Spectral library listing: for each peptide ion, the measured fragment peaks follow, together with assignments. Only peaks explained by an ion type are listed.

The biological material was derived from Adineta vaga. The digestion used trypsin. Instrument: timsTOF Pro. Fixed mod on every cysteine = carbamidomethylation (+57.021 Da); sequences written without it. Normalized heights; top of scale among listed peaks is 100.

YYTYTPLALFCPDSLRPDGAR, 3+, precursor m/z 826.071
299.140 8 a2
303.179 3 y3
327.135 5 b2
348.158 3 internal TYT-18
366.165 2 internal TYT
410.175 4 b3-18
428.183 8 b3
529.233 5 internal YTYT
573.234 6 b4-18
664.302 6 a5
674.283 14 b5-18
692.294 10 b5
871.477 2 y8
1390.656 7 y12
1503.743 8 y13
1574.770 8 y14
1784.912 100 y16
1885.961 36 y17
2049.023 26 y18
2150.069 62 y19
2295.133 2 y20-18
2313.130 7 y20
How sure: 99%

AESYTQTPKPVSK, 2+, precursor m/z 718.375
234.144 5 y2
352.150 2 internal SYT
393.176 3 internal YTQ
430.268 20 y4
433.173 2 b4-18
493.293 2 y9^2
524.235 3 a5
534.212 3 b5-18
552.231 2 b5
566.308 3 y10-17^2
655.414 33 y6
662.283 3 b6-18
680.293 6 b6
738.456 4 y7-18
739.422 2 y7-17
756.462 21 y7
763.327 4 b7-18
781.341 2 b7
866.495 12 y8-18
884.518 11 y8
985.571 19 y9
1148.629 6 y10
1235.669 22 y11
1364.703 7 y12
1435.747 100 prec
How sure: 99%